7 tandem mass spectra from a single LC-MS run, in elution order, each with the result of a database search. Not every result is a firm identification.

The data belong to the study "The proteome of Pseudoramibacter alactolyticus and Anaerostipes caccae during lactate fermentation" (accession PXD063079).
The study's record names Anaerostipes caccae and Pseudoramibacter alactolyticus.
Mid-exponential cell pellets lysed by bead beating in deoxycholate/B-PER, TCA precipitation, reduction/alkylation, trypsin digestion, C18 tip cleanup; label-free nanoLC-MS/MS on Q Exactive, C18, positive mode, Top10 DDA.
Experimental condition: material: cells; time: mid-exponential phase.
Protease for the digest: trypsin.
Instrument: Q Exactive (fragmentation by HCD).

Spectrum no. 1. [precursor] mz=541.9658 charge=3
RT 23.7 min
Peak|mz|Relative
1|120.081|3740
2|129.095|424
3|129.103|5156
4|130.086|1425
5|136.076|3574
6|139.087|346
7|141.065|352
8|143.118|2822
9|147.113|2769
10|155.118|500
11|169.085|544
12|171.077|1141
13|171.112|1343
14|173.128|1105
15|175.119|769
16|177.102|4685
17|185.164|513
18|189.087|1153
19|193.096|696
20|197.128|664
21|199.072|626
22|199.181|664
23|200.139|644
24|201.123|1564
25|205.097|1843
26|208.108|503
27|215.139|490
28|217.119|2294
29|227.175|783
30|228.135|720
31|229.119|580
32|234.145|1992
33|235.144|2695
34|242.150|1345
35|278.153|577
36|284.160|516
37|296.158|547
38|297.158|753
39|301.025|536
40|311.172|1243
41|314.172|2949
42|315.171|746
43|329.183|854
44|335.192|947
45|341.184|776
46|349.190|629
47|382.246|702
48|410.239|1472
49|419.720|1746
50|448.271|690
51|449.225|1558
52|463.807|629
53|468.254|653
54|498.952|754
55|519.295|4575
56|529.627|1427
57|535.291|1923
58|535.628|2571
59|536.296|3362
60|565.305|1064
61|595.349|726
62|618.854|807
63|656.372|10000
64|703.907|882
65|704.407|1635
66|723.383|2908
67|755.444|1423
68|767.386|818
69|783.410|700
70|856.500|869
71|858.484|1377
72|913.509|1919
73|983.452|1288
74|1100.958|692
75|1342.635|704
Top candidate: none found
Neutral mass: 1622.876 Da

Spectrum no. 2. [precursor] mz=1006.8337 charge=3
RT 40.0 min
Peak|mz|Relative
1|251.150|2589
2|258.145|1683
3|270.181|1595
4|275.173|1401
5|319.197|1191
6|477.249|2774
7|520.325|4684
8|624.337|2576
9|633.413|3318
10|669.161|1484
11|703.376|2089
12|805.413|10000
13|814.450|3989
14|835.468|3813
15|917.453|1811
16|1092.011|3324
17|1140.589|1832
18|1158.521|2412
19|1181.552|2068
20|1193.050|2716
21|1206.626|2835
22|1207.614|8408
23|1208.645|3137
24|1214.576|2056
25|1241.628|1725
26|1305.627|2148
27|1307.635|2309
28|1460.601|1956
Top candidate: no peptide assigned
Neutral mass: 3017.479 Da
Some peaks fit a peptide that may have been co-isolated: IGVIHISDPSEGSGYTYTHDQGIIAMQK, charge 3, m/z 1006.50; its peaks: b3 = 270.181, y2 = 275.173, y4 = 477.249, b5 = 520.325, b6 = 633.413, b8 = 835.468, y10 = 1140.589, y11 = 1241.628

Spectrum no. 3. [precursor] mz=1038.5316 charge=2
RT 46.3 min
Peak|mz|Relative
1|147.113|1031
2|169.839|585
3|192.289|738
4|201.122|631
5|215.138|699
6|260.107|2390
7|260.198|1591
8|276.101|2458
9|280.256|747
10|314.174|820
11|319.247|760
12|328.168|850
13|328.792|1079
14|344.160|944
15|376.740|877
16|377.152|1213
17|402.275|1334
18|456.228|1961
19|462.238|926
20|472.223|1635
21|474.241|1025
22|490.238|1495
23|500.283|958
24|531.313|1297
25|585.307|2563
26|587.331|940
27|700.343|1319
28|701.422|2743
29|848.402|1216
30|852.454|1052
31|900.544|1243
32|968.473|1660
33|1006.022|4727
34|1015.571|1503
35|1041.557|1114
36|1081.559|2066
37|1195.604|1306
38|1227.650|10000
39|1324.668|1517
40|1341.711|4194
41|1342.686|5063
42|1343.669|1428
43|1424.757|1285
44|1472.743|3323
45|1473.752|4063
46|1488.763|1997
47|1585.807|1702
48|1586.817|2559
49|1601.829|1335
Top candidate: not identified
Neutral mass: 2075.049 Da

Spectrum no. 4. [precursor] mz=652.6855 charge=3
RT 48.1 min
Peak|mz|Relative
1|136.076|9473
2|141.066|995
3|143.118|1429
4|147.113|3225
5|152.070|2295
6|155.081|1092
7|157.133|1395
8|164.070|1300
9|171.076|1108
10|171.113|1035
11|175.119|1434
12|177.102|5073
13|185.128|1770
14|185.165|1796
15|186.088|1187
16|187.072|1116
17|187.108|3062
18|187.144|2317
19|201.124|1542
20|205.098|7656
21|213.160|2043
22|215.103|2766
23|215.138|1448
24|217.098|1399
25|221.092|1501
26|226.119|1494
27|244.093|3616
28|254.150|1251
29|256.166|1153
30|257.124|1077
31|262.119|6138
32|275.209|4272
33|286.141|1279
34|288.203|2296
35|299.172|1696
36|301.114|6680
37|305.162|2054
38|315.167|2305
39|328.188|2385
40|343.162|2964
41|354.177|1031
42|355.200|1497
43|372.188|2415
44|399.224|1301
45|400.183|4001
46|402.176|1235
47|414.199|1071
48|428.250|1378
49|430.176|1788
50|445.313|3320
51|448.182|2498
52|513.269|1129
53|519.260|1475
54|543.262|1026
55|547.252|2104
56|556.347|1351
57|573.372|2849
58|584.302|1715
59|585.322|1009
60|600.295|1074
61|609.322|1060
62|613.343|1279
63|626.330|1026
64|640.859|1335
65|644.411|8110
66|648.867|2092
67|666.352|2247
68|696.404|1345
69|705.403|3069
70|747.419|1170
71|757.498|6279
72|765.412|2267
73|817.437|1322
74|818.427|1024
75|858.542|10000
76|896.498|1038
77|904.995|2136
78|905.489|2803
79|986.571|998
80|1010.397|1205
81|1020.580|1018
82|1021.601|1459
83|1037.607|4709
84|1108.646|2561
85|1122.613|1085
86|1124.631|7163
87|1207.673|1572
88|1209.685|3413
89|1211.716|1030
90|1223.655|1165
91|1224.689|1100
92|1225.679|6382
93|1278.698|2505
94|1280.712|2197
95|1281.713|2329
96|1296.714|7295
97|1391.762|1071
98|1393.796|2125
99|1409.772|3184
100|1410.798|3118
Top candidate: unknown
Neutral mass: 1955.035 Da

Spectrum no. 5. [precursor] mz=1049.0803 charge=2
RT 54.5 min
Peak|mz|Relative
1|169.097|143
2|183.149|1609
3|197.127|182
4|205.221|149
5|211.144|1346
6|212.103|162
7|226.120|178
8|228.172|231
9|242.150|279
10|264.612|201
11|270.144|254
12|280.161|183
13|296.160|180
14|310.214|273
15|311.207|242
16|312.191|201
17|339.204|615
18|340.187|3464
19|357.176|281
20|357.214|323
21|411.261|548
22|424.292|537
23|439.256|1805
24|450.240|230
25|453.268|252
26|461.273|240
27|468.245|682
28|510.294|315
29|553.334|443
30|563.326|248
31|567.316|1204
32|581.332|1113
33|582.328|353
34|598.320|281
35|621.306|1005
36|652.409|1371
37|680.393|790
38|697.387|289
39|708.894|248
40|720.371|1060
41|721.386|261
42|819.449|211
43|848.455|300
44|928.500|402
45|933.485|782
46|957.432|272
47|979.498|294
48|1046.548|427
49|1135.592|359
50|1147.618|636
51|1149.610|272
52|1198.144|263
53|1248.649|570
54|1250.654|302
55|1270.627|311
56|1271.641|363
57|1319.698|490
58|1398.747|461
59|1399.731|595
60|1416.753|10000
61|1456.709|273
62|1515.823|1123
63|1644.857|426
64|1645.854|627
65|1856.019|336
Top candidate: AGLPIEVPATTINVVC[Carbamidomethyl]GSGLK picked at isotope +1 (prob. 90%)
Theoretical neutral mass: 2095.1347 Da; Neutral mass: 2096.146 Da (M+1 peak); Stretches of unproven order: A1-L3, T11-I12, G17-K21
Fragment ions: y14 = 1416.753, int(PIE) = 340.187, int(PIEV) = 439.256, int(LP-28) = 183.149, int(LP) = 211.144, y15 = 1515.823, b6 = 581.332, y7 = 720.371, y6 = 621.306, b7 = 680.393, y9 = 933.485, y11 = 1147.618, y16 iso1 = 1645.854, b4 = 339.204, y14-17 = 1399.731, y12 = 1248.649, y13 = 1319.698, y14-18 = 1398.747, a6 = 553.334, y16 = 1644.857, int(PATTIN) = 598.320, b3 = 242.150, int(PAT) = 270.144, int(LPIE) = 453.268, b6-18 = 563.326, a4 = 311.207, y5 = 461.273, y8 = 819.449, int(VP) = 197.127, int(PA) = 169.097

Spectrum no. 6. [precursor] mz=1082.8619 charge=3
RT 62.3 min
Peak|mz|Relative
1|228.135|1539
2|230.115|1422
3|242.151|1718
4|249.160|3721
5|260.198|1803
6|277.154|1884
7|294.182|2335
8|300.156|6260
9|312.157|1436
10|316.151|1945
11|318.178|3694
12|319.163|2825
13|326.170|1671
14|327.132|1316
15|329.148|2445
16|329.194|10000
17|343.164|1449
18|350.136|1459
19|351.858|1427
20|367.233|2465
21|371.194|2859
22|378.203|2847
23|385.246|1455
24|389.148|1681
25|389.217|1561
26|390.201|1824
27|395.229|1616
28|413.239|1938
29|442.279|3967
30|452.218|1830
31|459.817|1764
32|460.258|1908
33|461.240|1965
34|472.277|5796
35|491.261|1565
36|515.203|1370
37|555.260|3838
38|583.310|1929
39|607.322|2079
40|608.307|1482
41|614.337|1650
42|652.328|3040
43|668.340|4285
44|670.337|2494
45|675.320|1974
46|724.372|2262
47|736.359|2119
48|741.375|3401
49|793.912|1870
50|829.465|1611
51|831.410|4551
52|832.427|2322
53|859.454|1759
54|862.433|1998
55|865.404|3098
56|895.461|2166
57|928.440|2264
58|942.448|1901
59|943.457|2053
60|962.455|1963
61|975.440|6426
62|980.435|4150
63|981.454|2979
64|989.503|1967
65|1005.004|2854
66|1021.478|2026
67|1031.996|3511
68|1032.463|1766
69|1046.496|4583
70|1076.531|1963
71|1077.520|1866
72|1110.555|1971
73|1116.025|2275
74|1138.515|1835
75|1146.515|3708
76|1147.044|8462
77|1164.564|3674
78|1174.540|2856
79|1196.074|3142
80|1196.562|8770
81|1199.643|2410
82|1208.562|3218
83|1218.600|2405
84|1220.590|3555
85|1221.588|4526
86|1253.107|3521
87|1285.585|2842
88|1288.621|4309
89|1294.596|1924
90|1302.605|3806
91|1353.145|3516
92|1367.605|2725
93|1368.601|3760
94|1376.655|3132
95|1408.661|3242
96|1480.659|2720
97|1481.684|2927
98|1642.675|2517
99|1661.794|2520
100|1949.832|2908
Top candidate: unidentified
Neutral mass: 3245.564 Da

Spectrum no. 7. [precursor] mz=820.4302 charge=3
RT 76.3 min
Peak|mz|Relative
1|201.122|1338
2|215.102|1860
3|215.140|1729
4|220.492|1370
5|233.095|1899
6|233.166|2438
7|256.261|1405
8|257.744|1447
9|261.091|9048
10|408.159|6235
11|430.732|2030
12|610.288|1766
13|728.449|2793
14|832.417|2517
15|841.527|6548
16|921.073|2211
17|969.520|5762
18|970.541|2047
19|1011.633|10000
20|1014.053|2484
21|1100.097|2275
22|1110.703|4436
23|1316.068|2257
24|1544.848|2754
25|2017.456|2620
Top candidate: unassigned
Neutral mass: 2458.269 Da